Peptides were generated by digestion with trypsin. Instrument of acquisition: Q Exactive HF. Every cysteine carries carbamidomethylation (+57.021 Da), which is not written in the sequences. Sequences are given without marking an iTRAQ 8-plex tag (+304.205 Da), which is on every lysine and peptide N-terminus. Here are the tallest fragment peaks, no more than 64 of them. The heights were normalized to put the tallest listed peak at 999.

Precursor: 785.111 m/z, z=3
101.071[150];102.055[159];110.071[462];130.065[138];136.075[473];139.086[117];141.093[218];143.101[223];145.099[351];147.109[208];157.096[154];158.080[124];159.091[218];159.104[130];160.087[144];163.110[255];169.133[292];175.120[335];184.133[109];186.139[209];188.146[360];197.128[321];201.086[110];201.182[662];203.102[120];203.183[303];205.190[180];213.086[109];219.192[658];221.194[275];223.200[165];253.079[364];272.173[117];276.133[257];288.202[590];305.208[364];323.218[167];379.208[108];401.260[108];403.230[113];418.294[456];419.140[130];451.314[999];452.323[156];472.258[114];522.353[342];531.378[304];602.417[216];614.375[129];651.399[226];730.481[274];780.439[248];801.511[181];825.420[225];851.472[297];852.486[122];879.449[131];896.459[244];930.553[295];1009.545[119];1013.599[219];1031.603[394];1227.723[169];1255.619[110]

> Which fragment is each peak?
mz,ion
451.31,y1 +K
522.35,y2 +A
651.40,y3 +E
780.44,y4 +E
851.47,y5 +A
418.29,b1 +L
531.38,b2 +L
602.42,b3 +A
730.48,b4 +Q
801.51,b5 +A
930.55,b6 +E
1031.60,b7 +T
1227.72,b9 +PV
1013.60,b7-H2O
472.26,int(PVFQ)
101.07,imm(Q)
102.06,imm(E)

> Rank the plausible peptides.
* LLAQAETPVFQAEEAK: 0.99

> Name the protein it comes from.
Putative exportin-7 isoform X2 (C7M84_023053, A0A423U506), residues 714 to 729.

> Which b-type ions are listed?
b1, b2, b3, b4, b5, b6, b7 and b9.